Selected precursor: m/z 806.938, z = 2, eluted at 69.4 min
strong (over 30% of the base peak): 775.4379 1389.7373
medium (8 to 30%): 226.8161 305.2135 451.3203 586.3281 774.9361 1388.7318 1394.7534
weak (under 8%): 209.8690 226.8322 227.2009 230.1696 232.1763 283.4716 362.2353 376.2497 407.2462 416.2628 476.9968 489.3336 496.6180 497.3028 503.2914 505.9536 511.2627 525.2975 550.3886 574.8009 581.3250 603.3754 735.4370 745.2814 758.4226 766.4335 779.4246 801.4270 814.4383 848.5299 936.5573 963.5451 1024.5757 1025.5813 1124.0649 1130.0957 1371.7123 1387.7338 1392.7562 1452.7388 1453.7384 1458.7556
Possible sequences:
#1 (+304.21)-GYPLLDM(+15.99)SAGLR: 0.90
PTMs: a TMTpro tag on the N-terminus and oxidation on M7
Share of listed intensity explained: 19%
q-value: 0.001
Protein: Hypothetical abductin-like protein (Bd0834, Q6MPL5)
Taxon: Bdellovibrio bacteriovorus
Order taken from the database: P3-L4, A9-R12
Marked peaks:
* 305.21 = intact tag
* 362.24 = b1
* 416.26 = y4
* 497.30 = a2
* 503.29 = y5
* 525.30 = b2
* 586.33 = y6-CH4SO
* 735.44 = b4
* 774.94 = parent-CH4SO++
* 814.44 = y8-CH4SO
* 848.53 = b5
* 963.55 = b6
* 1024.58 = y10-CH4SO

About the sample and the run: Source species: Bdellovibrio bacteriovorus HD100. Sample conditions: strain: HD100 and K-12 MG1655; material: cell pellet; genotype: wild type; medium: Ca/HEPES buffer. Proteins were cut into peptides with trypsin. What were the spectra measured on? Orbitrap Fusion Lumos.